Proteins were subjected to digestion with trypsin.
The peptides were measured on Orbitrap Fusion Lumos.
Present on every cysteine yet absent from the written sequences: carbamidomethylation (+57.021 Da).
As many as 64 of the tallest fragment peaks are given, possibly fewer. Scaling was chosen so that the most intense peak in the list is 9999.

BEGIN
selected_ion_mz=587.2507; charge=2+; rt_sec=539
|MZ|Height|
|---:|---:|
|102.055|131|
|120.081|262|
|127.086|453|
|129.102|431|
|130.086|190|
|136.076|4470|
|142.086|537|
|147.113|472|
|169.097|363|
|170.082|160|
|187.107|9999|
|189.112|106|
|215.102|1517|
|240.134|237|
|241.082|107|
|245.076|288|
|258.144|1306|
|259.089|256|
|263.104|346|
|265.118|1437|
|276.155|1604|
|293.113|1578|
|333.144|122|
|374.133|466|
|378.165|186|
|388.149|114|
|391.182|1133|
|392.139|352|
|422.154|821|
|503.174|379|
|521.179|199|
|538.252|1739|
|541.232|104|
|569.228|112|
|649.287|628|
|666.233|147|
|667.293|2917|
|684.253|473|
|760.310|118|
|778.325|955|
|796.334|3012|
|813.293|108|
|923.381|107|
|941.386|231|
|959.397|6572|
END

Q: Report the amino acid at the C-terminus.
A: Lysine, K.

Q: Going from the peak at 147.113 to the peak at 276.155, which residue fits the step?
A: That is a gap of 129.042, so it matches glutamate (E) (residue mass 129.043).

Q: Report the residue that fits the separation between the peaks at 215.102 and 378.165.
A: A difference of 163.063 is observed; it matches tyrosine (Y), residue mass 163.063.

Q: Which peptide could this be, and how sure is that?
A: DVYEEFDEK
Confidence: high, 99%

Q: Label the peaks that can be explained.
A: y1 = 147.113 | y2 = 276.155 | y3 = 391.182 | y4 = 538.252 | y5 = 667.293 | y6 = 796.334 | y7 = 959.397 | b2 = 215.102 | b3 = 378.165 | y1-H2O = 129.102 | y1-NH3 = 130.086 | y2-H2O = 258.144 | y5-H2O = 649.287 | y6-H2O = 778.325 | y7-H2O = 941.386 | a2 = 187.107 | internal DE = 245.076 | internal FD = 263.104 | internal YE-CO = 265.118 | internal YE = 293.113 | internal YEE = 422.154 | imm. E = 102.055 | imm. F = 120.081 | imm. Y = 136.076

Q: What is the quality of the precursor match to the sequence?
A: The expected m/z is 587.2510, making the error -0.4 ppm.

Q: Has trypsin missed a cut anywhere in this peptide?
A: There are none.

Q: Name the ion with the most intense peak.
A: The m/z 187.107 peak is a2, meaning the first 2 residues (DV), charge 1+, minus CO.